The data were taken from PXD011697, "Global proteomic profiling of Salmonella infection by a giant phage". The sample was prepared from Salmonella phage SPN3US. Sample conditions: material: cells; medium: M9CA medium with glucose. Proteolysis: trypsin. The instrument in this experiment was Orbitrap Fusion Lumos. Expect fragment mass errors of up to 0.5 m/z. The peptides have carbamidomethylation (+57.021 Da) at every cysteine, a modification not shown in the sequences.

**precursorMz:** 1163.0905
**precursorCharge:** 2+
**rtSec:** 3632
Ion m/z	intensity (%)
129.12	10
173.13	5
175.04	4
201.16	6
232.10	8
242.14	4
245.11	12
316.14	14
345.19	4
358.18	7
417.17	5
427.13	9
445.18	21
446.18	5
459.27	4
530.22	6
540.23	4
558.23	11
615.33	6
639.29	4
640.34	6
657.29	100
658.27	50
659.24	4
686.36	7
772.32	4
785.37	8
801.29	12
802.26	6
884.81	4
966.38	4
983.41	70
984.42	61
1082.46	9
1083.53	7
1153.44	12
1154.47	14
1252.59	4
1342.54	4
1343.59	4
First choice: SLDELKDGSQVAVPNDPTNLGR, 0.99
Modifications: none; Formula: C97H161N29O37; Mass error: +2.4 ppm; Cleavages seen: 16 of 21; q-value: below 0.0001; Measured neutral mass: 2324.166 Da; Residues whose order the peaks leave open: S1-L2, G8-Q10, P14-N15, P17-T18
Assigned peaks: 173.13: a2, 175.04: y1, 201.16: b2, 232.10: y2, 316.14: b3, 345.19: y3, 417.17: a4, 427.13: b4-H2O, 445.18: b4, 446.18: b4 M+1, 459.27: y4, 530.22: a5, 540.23: b5-H2O, 558.23: b5, 639.29: y6-H2O, 640.34: y6-NH3, 657.29: y6, 658.27: y6 M+1, 686.36: b6, 772.32: y7, 801.29: b7, 802.26: b7 M+1, 966.38: y9-NH3, 983.41: y9, 1082.46: y10, 1083.53: y10 M+1, 1153.44: y11, 1252.59: y12, 1342.54: b13